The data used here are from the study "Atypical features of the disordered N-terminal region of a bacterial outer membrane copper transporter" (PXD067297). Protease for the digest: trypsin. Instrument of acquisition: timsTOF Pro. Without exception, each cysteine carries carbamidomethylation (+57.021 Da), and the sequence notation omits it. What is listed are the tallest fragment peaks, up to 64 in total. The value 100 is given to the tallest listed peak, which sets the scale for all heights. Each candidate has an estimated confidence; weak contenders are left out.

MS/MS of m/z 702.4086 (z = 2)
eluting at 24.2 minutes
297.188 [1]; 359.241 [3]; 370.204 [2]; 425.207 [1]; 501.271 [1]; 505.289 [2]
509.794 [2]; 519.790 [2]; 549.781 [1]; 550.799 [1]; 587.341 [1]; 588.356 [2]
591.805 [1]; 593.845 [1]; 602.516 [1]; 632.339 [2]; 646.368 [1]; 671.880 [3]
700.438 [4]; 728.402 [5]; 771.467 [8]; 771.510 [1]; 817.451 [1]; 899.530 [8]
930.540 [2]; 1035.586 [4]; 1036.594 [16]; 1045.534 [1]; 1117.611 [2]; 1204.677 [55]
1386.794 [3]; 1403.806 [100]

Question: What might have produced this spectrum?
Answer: AKPAHQAIIDLAR (0.99)

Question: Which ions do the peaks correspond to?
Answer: 297.188 (b3+) | 359.241 (y3+) | 505.289 (b5+) | 509.794 (y9-H2O++) | 587.341 (y5+) | 593.845 (y11-H2O++) | 700.438 (y6+) | 771.467 (y7+) | 899.530 (y8+) | 930.540 (b9+) | 1036.594 (y9+) | 1204.677 (y11+) | 1403.806 (parent+)

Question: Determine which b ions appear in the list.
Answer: b3, b5 and b9.

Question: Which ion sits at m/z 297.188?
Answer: The annotation at m/z 297.188 is b3+, which stands for the first 3 residues (AKP), charge 1+.

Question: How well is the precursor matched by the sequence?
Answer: The calculated value is m/z 702.4095, and the resulting error is -1.3 ppm.

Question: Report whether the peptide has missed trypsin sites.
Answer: The peptide contains none.